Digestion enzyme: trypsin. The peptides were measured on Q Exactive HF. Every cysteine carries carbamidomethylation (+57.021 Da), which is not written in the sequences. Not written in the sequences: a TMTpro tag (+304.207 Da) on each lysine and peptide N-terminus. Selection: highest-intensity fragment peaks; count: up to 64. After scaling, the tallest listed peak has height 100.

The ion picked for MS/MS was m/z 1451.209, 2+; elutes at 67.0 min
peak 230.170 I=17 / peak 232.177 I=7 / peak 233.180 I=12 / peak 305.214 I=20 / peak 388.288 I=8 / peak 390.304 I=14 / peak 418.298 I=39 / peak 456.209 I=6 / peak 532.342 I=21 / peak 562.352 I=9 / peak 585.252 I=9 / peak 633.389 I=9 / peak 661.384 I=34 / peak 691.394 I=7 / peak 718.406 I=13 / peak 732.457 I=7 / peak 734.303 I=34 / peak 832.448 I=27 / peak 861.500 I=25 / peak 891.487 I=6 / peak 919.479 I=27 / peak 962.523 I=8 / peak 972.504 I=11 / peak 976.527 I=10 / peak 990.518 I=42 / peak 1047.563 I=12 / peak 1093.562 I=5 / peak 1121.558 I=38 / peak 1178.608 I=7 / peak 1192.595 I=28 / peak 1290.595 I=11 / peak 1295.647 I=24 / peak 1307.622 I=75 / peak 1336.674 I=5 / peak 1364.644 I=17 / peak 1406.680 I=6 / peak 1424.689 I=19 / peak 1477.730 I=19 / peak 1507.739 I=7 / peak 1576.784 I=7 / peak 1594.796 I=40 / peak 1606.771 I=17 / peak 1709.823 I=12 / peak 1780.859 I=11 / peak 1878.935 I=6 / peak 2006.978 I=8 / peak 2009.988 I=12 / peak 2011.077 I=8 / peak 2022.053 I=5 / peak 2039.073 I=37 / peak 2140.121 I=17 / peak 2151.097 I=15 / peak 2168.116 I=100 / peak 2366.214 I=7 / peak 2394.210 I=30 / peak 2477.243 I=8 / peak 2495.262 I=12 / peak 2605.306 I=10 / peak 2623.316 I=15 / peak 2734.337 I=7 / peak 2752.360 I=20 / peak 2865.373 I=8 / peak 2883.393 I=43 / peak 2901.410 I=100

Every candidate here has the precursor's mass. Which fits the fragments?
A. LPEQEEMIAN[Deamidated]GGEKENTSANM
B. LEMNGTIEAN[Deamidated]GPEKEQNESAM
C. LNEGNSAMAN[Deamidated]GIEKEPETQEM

Answer: C

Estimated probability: 0.99
Interpreted peaks: 734.303 is y(6), 1295.647 is y(8), 1424.689 is y(9), 1594.796 is y(11), 1709.823 is y(12), 1780.859 is y(13), 418.298 is b(1), 532.342 is b(2), 661.384 is b(3), 718.406 is b(4), 832.448 is b(5), 919.479 is b(6), 990.518 is b(7), 1121.558 is b(8), 1192.595 is b(9), 1307.622 is b(10), 1364.644 is b(11), 1477.730 is b(12), 1606.771 is b(13), 2039.073 is b(14), 2168.116 is b(15), 2394.210 is b(17), 2495.262 is b(18), 2623.316 is b(19), 2752.360 is b(20), 1406.680 is y(9)-H2O, 1576.784 is y(11)-H2O, 972.504 is b(7)-H2O, 1290.595 is b(10)-NH3, 2022.053 is b(14)-NH3, 2151.097 is b(15)-NH3, 2477.243 is b(18)-H2O, 2605.306 is b(19)-H2O, 2734.337 is b(20)-H2O, 390.304 is a(1), 633.389 is a(3), 891.487 is a(6), 962.523 is a(7), 1093.562 is a(8), 2011.077 is a(14), 2140.121 is a(15), 2366.214 is a(17), 2901.410 is precursor, 456.209 is int. PETQ, 562.352 is int. EK, 585.252 is int. PETQE, 691.394 is int. EKE, 732.457 is int. GIEK, 305.214 is whole tag